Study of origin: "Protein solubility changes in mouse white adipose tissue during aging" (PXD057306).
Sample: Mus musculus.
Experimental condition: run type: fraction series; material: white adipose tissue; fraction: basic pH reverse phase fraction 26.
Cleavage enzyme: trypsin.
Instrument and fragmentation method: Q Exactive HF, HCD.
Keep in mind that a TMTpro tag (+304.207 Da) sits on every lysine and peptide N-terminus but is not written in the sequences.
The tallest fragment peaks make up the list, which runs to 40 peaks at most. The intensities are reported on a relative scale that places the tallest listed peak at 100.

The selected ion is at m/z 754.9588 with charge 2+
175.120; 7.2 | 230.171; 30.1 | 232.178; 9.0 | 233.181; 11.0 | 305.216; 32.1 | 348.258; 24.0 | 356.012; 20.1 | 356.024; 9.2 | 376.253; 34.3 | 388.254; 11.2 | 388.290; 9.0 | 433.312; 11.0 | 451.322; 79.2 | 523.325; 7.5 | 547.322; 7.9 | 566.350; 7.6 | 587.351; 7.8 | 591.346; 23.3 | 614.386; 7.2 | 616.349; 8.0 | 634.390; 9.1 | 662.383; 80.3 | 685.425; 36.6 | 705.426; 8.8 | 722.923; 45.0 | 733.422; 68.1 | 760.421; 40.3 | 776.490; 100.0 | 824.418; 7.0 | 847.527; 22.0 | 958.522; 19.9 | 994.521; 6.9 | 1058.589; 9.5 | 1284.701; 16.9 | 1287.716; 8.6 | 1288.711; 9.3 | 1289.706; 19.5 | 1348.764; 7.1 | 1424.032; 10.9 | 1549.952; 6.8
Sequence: ATNAAPLDK
Estimated probability: 99%
Modifications: only the fixed ones
Calculated monoisotopic mass: 1507.8855 Da
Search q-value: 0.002
Source protein: Mediator of RNA polymerase II transcription subunit 1 (Med1, Q925J9)
Organism: Mus musculus
Precursor neutral mass: 1507.903 Da
Residues the ladder does not order: T2-N3, P6-L7
Ions assigned:
175.120; 7.2 unassigned | 230.171; 30.1 unassigned | 232.178; 9.0 unassigned | 233.181; 11.0 unassigned | 305.216; 32.1 intact tag | 348.258; 24.0 a1 | 356.012; 20.1 unassigned | 356.024; 9.2 unassigned | 376.253; 34.3 b1 | 388.254; 11.2 unassigned | 388.290; 9.0 unassigned | 433.312; 11.0 y1-H2O | 451.322; 79.2 y1 | 523.325; 7.5 unassigned | 547.322; 7.9 unassigned | 566.350; 7.6 y2 | 587.351; 7.8 unassigned | 591.346; 23.3 b3 | 614.386; 7.2 unassigned | 616.349; 8.0 unassigned | 634.390; 9.1 a4 | 662.383; 80.3 b4 | 685.425; 36.6 unassigned | 705.426; 8.8 a5 | 722.923; 45.0 unassigned | 733.422; 68.1 b5 | 760.421; 40.3 unassigned | 776.490; 100.0 y4 | 824.418; 7.0 unassigned | 847.527; 22.0 y5 | 958.522; 19.9 unassigned | 994.521; 6.9 unassigned | 1058.589; 9.5 b8 | 1284.701; 16.9 unassigned | 1287.716; 8.6 unassigned | 1288.711; 9.3 unassigned | 1289.706; 19.5 unassigned | 1348.764; 7.1 unassigned | 1424.032; 10.9 unassigned | 1549.952; 6.8 unassigned